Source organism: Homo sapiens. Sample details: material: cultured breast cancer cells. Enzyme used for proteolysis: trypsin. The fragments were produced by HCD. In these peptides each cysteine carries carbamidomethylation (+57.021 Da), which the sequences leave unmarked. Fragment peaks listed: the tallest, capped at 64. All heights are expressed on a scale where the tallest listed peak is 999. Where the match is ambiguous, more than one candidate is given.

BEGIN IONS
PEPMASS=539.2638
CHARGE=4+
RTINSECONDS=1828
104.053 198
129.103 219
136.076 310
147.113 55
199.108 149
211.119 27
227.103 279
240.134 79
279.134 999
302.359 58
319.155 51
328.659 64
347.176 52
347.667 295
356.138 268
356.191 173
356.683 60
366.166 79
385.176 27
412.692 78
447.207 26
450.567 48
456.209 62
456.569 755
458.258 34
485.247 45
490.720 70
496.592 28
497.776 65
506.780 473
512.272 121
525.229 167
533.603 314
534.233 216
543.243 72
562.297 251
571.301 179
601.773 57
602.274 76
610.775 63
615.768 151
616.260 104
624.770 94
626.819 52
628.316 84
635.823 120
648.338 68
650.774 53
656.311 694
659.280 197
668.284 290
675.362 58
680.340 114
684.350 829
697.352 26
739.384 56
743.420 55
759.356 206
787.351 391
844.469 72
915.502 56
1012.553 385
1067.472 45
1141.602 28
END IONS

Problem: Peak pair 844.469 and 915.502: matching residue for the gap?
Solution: The observed gap, 71.033, agrees with the residue mass of alanine (A), 71.037.

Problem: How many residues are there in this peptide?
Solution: 21 amino acid residues.

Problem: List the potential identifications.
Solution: ARQENGMPEEPATTARGGPGK [0.99]

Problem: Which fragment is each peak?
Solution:
ion	m/z
immonium M	104.05
y1-H2O	129.10
y1	147.11
internal PE-CO	199.11
b2-NH3	211.12
internal PE	227.10
b6²⁺	328.66
b7-H2O²⁺	385.18
y14³⁺	456.57
y10²⁺	458.26
b4	485.25
y11-H2O²⁺	497.78
y11²⁺	506.78
y12-H2O²⁺	562.30
y12²⁺	571.30
y13-H2O²⁺	626.82
a6	628.32
y13²⁺	635.82
b6	656.31
y14²⁺	684.35
y8	743.42
a7	759.36
b7	787.35
y9	844.47
y10	915.50
y11	1012.55
y12	1141.60

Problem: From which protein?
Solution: Serine/threonine-protein kinase PAK 4 (PAK4, O96013), residues 111 to 131.

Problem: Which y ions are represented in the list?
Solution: y1, y8, y9, y10, y11, y12, y13 and y14.

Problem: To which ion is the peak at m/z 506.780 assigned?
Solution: The peak at m/z 506.780 is assigned to y11²⁺, which represents the last 11 residues (PATTARGGPGK), charge 2+.